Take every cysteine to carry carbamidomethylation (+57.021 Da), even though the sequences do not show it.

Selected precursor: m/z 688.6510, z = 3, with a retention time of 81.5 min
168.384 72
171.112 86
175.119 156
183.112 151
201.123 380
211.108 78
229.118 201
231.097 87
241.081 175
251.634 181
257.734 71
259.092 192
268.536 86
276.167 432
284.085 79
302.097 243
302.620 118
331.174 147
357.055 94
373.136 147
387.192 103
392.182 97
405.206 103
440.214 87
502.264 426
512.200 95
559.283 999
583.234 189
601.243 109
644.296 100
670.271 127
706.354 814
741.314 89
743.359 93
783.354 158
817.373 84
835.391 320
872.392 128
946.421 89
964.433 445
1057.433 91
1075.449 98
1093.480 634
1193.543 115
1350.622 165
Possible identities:
  EVADDAISAVEEEFGPETR (prob. 0.99)
Modified residues: none
Theoretical neutral mass: 2062.9331 Da
Share of listed intensity explained: 82%
Bonds covered: 13 of 18
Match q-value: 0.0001
Source protein: Retinol dehydrogenase 12 (ASPBRDRAFT_162852, A0A1L9U648)
Protein positions: 70-88
Order not fixed by the main ion series: E1-V2, A3-A6, S8-A9
Fragment assignments: internal VA at 171.11, y1 at 175.12, a2 at 201.12, b2-H2O at 211.11, b2 at 229.12, internal ET at 231.10, internal EE-H2O at 241.08, y4(2+) at 251.63, internal EE at 259.09, y2 at 276.17, internal ADD at 302.10, internal ADDA at 373.14, y3-H2O at 387.19, y3 at 405.21, y4 at 502.26, b5-H2O at 512.20, y5 at 559.28, b6-H2O at 583.23, b6 at 601.24, y6 at 706.35, b8-H2O at 783.35, y7-H2O at 817.37, y7 at 835.39, b9 at 872.39, y8-H2O at 946.42, y8 at 964.43, y9-H2O at 1075.45, y9 at 1093.48, y12 at 1350.62

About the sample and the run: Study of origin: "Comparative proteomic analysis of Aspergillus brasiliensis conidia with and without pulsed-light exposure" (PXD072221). The sample analysed here came from Aspergillus brasiliensis CBS 101740. Experimental condition: strain: CBS 101740; material: conidia; treatment: pulsed light; dose: 1.24 J/cm2. Enzymatic digestion was performed using trypsin. Spectrometer: Q Exactive HF.